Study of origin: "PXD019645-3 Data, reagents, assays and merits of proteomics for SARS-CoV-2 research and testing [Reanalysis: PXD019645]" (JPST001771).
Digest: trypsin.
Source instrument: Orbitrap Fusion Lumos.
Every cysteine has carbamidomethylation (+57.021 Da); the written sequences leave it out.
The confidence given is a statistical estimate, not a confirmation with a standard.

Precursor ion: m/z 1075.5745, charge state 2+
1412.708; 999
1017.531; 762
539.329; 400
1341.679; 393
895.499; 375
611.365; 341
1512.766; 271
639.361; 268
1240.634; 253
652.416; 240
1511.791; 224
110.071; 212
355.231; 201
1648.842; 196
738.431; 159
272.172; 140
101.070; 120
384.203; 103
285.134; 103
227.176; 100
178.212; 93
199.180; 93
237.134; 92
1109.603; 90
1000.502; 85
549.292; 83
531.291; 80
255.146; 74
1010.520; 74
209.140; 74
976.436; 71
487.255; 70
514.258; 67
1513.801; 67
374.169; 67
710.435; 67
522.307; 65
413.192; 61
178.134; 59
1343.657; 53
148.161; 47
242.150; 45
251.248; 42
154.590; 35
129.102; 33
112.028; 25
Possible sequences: {"LLQFHVATMVDNELPGLPR": 0.99}
PTMs: none | Molecular formula: C97H156N26O27S | Calculated mass: 2149.1354 Da | Mass error: -0.4 ppm | Bond coverage: 13 of 18 | Neutral mass: 2149.134 Da | Residues the ladder does not order: N12-E13, P15-L17, P18-R19
Identified fragments: y2 = 272.17; y5 = 539.33; y6 = 652.42; y8 = 895.50; y9 = 1010.52; y10 = 1109.60; y11 = 1240.63; y12 = 1341.68; y13 = 1412.71; y14 = 1511.79; y15 = 1648.84; b2 = 227.18; b3 = 355.23; b5 = 639.36; b6 = 738.43; y2-NH3 = 255.15; y5-NH3 = 522.31; a2 = 199.18; a5 = 611.37; a6 = 710.44; internal HV-CO = 209.14; internal HV = 237.13; internal LQ = 242.15; internal FH = 285.13; internal FHV = 384.20; internal QFH = 413.19; Imm-Q = 101.07; Imm-H = 110.07